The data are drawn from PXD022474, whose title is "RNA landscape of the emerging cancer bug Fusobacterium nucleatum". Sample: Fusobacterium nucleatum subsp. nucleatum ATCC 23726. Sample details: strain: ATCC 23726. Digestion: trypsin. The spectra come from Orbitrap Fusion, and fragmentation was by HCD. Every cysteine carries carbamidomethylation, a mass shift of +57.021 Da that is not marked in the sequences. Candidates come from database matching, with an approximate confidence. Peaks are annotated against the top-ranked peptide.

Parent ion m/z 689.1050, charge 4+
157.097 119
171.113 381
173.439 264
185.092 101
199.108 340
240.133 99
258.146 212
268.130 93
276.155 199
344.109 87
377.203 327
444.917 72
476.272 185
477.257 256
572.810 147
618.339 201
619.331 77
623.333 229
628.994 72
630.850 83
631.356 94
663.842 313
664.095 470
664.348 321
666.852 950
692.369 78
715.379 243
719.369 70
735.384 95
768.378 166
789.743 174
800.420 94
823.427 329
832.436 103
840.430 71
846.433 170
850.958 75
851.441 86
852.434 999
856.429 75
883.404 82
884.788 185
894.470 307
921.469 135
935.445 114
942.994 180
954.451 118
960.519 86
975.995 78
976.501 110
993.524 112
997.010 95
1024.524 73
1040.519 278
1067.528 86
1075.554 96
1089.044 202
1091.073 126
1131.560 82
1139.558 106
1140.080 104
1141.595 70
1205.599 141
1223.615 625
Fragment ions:
internal GV 157.097
a2 171.113
internal PS 185.092
b2 199.108
a3 258.146
b3-H2O 268.130
y2 276.155
y3 377.203
y4 476.272
y23++++ 663.842
y23++++ isotope 664.095
y23++++ 2nd isotope 664.348
y18+++ 692.369
y19+++ 735.384
y6 768.378
y20+++ 789.743
y21+++ 823.427
y22+++ 852.434
y7 883.404
y23+++ 884.788
b18++ 993.524
y9 1067.528
y11-H2O 1205.599
y11 1223.615
Peptide: TPSTYETIRPLRN(+0.98)GVIADYEVTEK
Reliability: more likely than not, 75%
Close rivals: TPSTYETIRPLR(+0.98)NGVIADYEVTEK - less likely, 10%
Localization is not certain.
Organism: Fusobacterium nucleatum